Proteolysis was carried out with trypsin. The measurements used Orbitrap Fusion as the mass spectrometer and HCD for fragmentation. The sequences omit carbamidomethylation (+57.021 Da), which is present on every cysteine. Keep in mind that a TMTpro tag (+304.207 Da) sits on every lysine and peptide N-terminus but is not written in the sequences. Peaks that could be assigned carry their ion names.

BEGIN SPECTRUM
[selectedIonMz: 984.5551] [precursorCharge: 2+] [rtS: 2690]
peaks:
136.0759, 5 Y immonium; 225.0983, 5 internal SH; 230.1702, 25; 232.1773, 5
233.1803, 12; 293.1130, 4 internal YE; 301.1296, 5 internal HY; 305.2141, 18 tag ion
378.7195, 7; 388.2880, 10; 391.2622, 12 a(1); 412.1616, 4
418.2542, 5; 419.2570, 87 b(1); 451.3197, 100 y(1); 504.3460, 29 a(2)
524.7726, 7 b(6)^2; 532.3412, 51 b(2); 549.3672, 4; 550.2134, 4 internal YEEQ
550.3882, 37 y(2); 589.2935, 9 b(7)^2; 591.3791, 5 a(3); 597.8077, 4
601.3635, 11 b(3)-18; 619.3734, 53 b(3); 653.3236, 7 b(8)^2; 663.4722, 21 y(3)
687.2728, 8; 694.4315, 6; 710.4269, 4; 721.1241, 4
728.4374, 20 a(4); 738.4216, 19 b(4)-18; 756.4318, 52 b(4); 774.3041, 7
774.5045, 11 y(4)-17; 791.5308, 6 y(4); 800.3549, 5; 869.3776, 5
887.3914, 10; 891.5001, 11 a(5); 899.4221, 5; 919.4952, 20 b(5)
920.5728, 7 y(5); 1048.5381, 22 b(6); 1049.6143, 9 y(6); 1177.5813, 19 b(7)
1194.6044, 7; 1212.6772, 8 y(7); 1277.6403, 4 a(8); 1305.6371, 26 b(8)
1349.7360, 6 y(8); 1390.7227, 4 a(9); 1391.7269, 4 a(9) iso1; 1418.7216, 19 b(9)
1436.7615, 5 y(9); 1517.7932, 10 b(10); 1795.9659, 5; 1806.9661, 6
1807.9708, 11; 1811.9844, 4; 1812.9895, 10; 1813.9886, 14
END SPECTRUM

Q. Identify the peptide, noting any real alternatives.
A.
1. NISHYEEQLVK	99%

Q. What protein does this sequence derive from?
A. cAMP-dependent protein kinase type II-alpha regulatory subunit (Prkar2a, P12368), residues 378 to 388.

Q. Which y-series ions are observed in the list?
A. y1, y2, y3, y4, y5, y6, y7, y8 and y9.